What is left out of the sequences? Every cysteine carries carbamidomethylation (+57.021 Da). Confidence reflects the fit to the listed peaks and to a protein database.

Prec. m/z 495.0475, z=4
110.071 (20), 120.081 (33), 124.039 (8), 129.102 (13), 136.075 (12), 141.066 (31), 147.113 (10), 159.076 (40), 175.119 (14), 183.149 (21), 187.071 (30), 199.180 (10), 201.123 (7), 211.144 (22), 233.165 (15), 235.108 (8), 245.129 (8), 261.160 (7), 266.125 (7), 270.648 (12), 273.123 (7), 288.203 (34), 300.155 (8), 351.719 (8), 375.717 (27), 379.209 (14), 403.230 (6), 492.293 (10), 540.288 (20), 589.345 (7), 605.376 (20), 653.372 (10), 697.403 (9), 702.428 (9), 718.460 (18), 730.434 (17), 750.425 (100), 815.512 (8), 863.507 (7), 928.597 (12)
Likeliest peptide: GELLIHQLPLIPLHDLR
Estimated confidence: 99%
PTMs: none; Theoretical neutral mass: 1976.1571 Da; Precursor mass error: +1.9 ppm; Cleavages seen: 9 of 16; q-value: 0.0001; Protein: Nuclease SbcCD subunit D (sbcD, A0A857DHS0); Position in protein: 254-270; Order taken from the database: G1-E2, L4-L10
Identified fragments: y1 175.119, y2 288.203, y3 403.230, y4 540.288, y4²⁺ 270.648, y5 653.372, y6 750.425, y6²⁺ 375.717, y7 863.507, b2 187.071, b3 300.155, b11-H2O²⁺ 605.376, a2 159.076, LP-CO internal 183.149, LP internal 211.144, HQ internal 266.125, IHQ internal 379.209, LIHQ internal 492.293, imm(H) 110.071

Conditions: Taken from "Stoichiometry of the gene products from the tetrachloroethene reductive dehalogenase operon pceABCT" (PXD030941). The sample was taken from Dehalobacter restrictus. Digestion protease: trypsin. Acquisition details: instrument Orbitrap Exploris 480, fragmentation HCD.